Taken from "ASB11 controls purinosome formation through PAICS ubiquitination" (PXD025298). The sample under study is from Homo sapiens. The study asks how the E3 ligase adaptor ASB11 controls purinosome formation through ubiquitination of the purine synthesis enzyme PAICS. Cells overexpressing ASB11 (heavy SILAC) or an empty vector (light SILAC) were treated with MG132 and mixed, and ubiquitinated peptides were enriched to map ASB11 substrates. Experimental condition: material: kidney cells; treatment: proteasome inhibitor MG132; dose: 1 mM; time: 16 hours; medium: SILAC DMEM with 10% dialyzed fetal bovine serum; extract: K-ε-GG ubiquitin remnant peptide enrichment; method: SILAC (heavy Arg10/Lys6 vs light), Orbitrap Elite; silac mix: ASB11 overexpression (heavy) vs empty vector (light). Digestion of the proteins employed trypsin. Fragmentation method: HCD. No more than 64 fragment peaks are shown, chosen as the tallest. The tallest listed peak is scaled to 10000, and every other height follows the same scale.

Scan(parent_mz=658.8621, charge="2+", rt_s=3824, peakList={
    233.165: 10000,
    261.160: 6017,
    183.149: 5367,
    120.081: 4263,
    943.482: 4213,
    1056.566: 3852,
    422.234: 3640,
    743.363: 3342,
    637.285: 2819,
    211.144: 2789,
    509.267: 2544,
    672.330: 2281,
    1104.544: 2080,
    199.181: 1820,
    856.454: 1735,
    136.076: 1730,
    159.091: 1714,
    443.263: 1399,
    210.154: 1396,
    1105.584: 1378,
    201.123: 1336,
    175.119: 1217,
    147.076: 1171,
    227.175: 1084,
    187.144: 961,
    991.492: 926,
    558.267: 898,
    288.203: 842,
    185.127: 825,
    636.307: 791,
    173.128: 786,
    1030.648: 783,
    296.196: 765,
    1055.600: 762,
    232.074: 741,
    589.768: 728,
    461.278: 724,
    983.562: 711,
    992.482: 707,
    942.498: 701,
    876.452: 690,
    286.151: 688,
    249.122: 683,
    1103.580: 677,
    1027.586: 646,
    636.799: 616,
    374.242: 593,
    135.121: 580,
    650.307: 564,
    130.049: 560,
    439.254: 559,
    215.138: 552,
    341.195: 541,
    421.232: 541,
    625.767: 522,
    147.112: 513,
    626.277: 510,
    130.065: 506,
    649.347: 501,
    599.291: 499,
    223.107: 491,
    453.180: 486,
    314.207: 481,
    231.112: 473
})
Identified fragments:
210.154,y2
422.234,y4
509.267,y5
672.330,y6
743.363,y7
856.454,y8
943.482,y9
1056.566,y10
261.160,b2
374.242,b3
461.278,b4
135.121,y1-H2O
443.263,b4-H2O
233.165,a2
173.128,LS-CO internal
185.127,IA internal
199.181,IL-CO internal
201.123,LS internal
227.175,IL internal
296.196,ILS-H2O internal
314.207,ILS internal
120.081,imm(F)
136.076,imm(Y)
Candidate: FILSIAYSPDGK(+6), firm
Monoisotopic mass: 1315.7119 Da | Mass error: -1.7 ppm | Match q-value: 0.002 | Protein match: Superkiller complex protein 8 (SKIC8, Q9GZS3) | Protein positions: 150-161 | Organism: Homo sapiens | Neutral mass: 1315.710 Da